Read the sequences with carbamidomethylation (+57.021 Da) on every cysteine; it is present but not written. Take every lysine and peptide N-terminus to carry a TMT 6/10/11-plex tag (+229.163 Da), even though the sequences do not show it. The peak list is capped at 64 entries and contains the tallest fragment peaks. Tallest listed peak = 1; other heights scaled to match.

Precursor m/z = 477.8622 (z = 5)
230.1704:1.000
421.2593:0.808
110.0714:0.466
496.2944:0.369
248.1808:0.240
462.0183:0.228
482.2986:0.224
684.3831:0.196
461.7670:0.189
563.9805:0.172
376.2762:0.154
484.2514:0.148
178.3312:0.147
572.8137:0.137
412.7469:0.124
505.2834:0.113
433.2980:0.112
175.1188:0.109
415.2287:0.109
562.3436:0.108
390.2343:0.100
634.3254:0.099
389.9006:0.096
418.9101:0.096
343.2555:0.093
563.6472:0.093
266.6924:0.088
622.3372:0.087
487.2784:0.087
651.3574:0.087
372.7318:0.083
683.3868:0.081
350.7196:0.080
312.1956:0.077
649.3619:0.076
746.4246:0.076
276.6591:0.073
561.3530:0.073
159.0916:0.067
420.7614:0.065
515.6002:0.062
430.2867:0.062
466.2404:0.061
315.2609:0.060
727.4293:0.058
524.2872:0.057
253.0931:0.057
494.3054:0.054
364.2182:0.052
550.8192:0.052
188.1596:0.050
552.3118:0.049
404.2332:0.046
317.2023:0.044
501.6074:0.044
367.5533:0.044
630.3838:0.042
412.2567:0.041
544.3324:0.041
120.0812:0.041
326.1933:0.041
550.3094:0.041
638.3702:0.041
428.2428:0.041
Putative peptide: SSTEKHDWDPPDRK
Reliability: 99%
Modified residues: only the fixed ones
Calculated monoisotopic mass: 2384.2693 Da
Bond coverage: 10 of 13
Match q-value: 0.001
Species: Homo sapiens
Measured neutral mass: 2384.275 Da
Residues whose order the peaks leave open: H6-D7, W8-D9, P11-D12
Peaks accounted for:
* 376.2762 = y1
* 266.6924 = y2++
* 372.7318 = y4++
* 421.2593 = y5++
* 317.2023 = b1
* 404.2332 = b2
* 505.2834 = b3
* 634.3254 = b4
* 496.2944 = b5++
* 622.3372 = b7++
* 415.2287 = b7+++
* 515.6002 = b9+++
* 630.3838 = y3-NH3
* 727.4293 = y4-NH3
* 364.2182 = y4-NH3++
* 412.2567 = y5-H2O++
* 412.7469 = y5-NH3++
* 466.2404 = int. PPDR
* 110.0714 = imm. H
* 159.0916 = imm. W
* 230.1704 = tag ion

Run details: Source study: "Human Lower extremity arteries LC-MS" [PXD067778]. The analysed material came from Homo sapiens. Sample details: material: lower extremity artery. Enzyme used for proteolysis: trypsin. The measurements used TripleTOF 5600 as the mass spectrometer and HCD for fragmentation.